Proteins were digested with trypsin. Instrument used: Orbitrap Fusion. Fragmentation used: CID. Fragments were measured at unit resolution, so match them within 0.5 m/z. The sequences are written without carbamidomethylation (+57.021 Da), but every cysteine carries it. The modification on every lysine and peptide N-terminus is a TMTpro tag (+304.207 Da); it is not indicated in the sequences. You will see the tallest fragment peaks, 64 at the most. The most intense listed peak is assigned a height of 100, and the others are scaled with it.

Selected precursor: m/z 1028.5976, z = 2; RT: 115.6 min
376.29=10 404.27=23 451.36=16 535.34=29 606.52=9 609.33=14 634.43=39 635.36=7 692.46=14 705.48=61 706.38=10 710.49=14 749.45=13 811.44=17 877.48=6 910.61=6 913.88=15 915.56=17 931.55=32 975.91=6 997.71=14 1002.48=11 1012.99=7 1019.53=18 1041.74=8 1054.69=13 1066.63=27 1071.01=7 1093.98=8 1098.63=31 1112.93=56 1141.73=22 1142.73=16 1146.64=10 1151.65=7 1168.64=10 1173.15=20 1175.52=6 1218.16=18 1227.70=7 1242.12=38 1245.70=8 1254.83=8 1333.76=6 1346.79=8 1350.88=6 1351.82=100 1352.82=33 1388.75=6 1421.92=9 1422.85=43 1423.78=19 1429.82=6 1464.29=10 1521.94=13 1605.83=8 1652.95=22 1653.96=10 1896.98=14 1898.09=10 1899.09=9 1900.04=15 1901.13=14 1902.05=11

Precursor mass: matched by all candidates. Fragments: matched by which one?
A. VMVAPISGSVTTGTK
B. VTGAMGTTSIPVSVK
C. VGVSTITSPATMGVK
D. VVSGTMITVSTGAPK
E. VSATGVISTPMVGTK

A, i.e. VMVAPISGSVTTGTK.

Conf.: secure
Peak labels: y1+ = 451.36 | y3+ = 609.33 | y4+ = 710.49 | y5+ = 811.44 | y6+ = 910.61 | y7+ = 997.71 | y8+ = 1054.69 | y9+ = 1141.73 | y10+ = 1254.83 | y11+ = 1351.82 | y12+ = 1422.85 | y13+ = 1521.94 | y14+ = 1652.95 | b1+ = 404.27 | b2+ = 535.34 | b3+ = 634.43 | b4+ = 705.48 | b6+ = 915.56 | b9+ = 1146.64 | b10+ = 1245.70 | b11+ = 1346.79 | b14+ = 1605.83 | y4-H2O+ = 692.46 | y11-H2O+ = 1333.76 | b10-H2O+ = 1227.70 | b12-H2O+ = 1429.82 | a1+ = 376.29 | a3+ = 606.52 | p-H2O++ = 1019.53 | b3+ 13C = 635.36 | b4+ 13C = 706.38 | y9+ 13C = 1142.73 | y11+ 13C = 1352.82 | y12+ 13C = 1423.78 | y14+ 13C = 1653.96